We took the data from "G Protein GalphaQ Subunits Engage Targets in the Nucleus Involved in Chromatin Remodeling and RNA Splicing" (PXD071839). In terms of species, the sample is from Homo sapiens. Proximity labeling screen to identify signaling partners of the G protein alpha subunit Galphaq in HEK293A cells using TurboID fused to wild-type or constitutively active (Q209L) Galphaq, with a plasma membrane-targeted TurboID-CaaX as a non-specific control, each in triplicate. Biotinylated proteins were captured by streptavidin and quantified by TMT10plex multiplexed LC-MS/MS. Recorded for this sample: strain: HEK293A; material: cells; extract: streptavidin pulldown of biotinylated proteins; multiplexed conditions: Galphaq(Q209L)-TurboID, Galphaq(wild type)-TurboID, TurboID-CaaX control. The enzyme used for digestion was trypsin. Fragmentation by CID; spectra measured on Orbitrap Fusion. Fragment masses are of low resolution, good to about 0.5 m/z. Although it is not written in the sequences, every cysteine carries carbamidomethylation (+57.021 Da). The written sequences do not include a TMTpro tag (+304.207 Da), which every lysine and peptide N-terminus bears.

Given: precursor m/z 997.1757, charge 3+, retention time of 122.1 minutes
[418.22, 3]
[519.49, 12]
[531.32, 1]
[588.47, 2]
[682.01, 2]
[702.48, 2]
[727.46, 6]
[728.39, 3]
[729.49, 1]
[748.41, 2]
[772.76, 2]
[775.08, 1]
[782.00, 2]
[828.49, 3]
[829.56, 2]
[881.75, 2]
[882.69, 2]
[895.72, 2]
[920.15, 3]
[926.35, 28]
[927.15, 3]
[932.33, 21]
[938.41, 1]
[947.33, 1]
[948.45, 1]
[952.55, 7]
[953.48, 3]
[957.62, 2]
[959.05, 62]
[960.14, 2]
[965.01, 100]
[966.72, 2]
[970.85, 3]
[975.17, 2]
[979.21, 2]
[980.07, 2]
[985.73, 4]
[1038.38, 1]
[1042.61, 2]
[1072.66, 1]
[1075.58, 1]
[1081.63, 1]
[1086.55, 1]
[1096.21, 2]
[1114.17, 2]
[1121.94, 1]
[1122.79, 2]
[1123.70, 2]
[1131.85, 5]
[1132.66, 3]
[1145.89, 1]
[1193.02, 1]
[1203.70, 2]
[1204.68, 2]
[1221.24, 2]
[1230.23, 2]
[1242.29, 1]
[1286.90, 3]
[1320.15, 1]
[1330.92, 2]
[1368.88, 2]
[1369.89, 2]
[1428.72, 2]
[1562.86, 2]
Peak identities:
- 418.22: y3
- 727.46: y6
- 828.49: y7
- 957.62: y8
- 952.55: b17^2
- 728.39: y6 iso1
- 829.56: y7 iso1
Proposed peptides: {"IIEDGDGAGAGTTVN[Deamidated]NLEETPVIENR": "weak", "IIEDGDGAGAGTTVNN[Deamidated]LEETPVIENR": "very weak"}
The doubt is over which residue is modified.
Observed mass: 2988.505 Da